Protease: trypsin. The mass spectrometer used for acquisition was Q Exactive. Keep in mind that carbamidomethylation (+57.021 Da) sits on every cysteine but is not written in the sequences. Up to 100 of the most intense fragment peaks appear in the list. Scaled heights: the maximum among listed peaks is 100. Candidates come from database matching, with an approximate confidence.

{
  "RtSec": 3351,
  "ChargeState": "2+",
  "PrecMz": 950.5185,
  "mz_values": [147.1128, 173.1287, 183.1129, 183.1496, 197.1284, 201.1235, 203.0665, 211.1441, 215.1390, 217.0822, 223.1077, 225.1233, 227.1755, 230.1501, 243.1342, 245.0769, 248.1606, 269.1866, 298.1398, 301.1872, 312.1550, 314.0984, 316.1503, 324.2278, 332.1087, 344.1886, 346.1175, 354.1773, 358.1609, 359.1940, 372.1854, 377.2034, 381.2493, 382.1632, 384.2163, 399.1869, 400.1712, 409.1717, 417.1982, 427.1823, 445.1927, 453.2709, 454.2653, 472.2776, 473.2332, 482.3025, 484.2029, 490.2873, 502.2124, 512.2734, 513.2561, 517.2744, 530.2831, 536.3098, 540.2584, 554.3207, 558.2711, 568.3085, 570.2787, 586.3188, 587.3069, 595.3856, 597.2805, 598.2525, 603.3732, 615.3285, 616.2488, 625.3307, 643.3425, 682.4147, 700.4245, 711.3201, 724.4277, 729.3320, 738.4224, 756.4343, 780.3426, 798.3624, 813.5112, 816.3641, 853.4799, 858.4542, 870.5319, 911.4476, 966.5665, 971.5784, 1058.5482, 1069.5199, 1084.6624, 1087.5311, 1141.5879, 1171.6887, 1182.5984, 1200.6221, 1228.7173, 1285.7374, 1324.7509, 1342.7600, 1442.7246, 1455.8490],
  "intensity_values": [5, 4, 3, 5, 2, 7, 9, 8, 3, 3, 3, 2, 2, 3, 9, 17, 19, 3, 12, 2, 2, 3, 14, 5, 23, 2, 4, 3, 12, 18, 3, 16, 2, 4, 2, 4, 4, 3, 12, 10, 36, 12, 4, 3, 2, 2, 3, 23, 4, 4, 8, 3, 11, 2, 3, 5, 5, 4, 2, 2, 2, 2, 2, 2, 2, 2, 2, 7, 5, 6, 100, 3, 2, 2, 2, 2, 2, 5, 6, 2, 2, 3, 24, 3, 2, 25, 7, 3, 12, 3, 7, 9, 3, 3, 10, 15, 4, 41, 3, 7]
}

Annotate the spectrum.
[(147.1128, "y1"), (248.1606, "y2"), (377.2034, "y3"), (490.2873, "y4"), (603.3732, "y5"), (700.4245, "y6"), (813.5112, "y7"), (870.5319, "y8"), (971.5784, "y9"), (1084.6624, "y10"), (1171.6887, "y11"), (1228.7173, "y12"), (1285.7374, "y13"), (1342.7600, "y14"), (1455.8490, "y15"), (201.1235, "b2"), (316.1503, "b3"), (445.1927, "b4"), (1087.5311, "b12"), (1200.6221, "b13"), (230.1501, "y2-H2O"), (359.1940, "y3-H2O"), (472.2776, "y4-H2O"), (682.4147, "y6-H2O"), (1324.7509, "y14-H2O"), (183.1129, "b2-H2O"), (298.1398, "b3-H2O"), (427.1823, "b4-H2O"), (798.3624, "b9-H2O"), (911.4476, "b10-H2O"), (1069.5199, "b12-H2O"), (1182.5984, "b13-H2O"), (173.1287, "a2"), (417.1982, "a4"), (183.1496, "internal LP-CO"), (197.1284, "internal LT-H2O"), (203.0665, "internal SD"), (211.1441, "internal LP"), (215.1390, "internal LT"), (217.0822, "internal DE-CO"), (225.1233, "internal EL-H2O"), (227.1755, "internal II"), (243.1342, "internal EL"), (245.0769, "internal DE"), (314.0984, "internal SDE-H2O"), (324.2278, "internal LPI"), (332.1087, "internal SDE"), (358.1609, "internal DEL"), (381.2493, "internal GLPI"), (453.2709, "internal PIIE"), (554.3207, "internal PIIET")]

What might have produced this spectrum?
1. LSDELGGGSLTGLPIIETK (99%)

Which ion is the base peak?
Assignment for m/z 700.4245: y6, i.e. the last 6 residues (PIIETK), charge 1+.

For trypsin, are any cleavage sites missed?
Zero.

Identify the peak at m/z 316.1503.
Peak m/z 316.1503 -> b3: the first 3 residues (LSD), charge 1+.